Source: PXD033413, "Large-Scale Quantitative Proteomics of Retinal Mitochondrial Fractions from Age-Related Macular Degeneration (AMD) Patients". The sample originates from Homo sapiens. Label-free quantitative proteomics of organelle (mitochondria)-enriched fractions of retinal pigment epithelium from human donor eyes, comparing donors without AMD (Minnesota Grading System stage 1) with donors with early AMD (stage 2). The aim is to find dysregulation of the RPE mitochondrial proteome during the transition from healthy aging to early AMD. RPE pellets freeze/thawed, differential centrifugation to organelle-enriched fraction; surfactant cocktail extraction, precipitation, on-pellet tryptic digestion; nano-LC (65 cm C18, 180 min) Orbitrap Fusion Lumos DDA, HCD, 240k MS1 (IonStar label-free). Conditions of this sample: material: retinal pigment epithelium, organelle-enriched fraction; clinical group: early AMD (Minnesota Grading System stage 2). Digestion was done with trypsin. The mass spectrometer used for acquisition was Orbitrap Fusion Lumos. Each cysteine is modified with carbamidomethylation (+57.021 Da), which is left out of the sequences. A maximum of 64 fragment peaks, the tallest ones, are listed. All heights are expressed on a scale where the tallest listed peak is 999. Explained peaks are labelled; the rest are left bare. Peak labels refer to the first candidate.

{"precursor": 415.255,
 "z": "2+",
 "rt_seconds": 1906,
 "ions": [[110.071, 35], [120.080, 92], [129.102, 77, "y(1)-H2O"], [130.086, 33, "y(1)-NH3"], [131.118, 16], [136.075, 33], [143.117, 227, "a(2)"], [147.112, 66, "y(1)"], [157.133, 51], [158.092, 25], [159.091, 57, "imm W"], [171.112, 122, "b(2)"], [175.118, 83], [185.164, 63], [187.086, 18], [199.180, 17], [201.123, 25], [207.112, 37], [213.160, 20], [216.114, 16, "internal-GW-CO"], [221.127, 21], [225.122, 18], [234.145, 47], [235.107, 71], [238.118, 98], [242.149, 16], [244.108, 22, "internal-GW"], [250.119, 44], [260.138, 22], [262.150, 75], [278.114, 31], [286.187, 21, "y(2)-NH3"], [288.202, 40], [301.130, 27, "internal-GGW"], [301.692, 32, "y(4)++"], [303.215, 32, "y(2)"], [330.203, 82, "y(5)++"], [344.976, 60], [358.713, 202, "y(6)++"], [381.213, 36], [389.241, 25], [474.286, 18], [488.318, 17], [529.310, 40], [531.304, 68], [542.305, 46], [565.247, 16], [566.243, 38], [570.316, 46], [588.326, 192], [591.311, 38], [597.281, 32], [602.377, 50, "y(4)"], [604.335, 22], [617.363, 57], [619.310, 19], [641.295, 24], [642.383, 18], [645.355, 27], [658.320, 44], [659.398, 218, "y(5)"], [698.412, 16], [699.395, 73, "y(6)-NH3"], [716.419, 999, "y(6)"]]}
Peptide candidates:
  IGGWLRK, fairly high
PTMs: none
Monoisotopic mass: 828.4970 Da
Matched intensity: 55%
Cleavages seen: 5 of 6
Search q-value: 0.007
Observed mass: 828.495 Da
Order taken from the database: W4-L5